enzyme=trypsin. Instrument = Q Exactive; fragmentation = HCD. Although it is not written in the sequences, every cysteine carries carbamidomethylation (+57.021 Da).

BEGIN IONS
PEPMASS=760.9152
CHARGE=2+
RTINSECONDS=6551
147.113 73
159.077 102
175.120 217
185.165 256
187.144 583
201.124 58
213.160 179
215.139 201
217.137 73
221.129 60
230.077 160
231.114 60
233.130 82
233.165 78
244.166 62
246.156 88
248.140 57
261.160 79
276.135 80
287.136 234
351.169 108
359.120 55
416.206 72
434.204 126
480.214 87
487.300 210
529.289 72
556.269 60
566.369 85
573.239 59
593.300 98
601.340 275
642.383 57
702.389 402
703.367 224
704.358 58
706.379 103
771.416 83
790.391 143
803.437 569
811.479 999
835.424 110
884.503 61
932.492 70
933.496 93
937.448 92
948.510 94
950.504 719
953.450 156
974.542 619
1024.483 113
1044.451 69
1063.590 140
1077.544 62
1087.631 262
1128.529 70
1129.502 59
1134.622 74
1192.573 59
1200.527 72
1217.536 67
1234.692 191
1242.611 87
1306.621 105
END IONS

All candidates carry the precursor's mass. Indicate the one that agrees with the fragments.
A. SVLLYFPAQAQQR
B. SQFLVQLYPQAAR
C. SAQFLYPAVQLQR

Chosen: C (SAQFLYPAVQLQR). Matched b and y ions stand at 1 for A, 3 for B and 8 for C.

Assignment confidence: high
Annotation: y1 at 175.120, y7 at 811.479, y8 at 974.542, y9 at 1087.631, y10 at 1234.692, b2 at 159.077, b3 at 287.136, b4 at 434.204
Looks chimeric with: TLNDELEIIEGM[Oxidation]K (2+, m/z 760.88): y1 at 147.113, b2 at 215.139, y3 at 351.169, y4 at 480.214, y5 at 593.300, y6 at 706.379, y7 at 835.424, y8 at 948.510, y9 at 1077.544, y10 at 1192.573, y11 at 1306.621